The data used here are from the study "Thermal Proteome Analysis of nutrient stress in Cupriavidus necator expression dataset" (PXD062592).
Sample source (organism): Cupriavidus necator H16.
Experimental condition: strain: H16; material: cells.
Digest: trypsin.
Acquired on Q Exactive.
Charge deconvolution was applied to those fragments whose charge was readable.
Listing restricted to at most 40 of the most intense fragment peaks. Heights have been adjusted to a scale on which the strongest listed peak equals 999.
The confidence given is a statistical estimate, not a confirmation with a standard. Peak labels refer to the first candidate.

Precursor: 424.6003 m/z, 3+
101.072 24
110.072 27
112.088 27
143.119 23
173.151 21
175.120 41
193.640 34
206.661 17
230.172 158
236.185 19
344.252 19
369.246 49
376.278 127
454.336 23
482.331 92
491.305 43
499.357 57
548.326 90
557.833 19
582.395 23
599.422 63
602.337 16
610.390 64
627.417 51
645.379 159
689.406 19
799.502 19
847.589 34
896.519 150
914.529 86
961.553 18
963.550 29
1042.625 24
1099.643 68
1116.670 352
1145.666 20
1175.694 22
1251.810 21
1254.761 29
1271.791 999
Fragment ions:
376.278	y1 +K(+229.16)
491.305	y2 +D
548.326	y3 +G
645.379	y4 +P
193.640	b1²⁺ +(+229.16)-R
499.357	b2 +L
627.417	b3 +Q
896.519	b6 +PGD
482.331	b2-NH3
610.390	b3-NH3
599.422	a3
1271.791	prec
101.072	Q immonium
112.088	R-NH3 immonium
230.172	intact tag
Leading candidate: (+229.16)-RLQPGDK(+229.16), probability 99%
Mass error: +2.2 ppm
Intensity explained: 67%
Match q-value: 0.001
Protein: DNA-directed RNA polymerase subunit beta (rpoB, Q0K606)
Protein positions: 1078-1084
Protein's organism: Cupriavidus necator
Precursor neutral mass: 1270.779 Da
Order taken from the database: none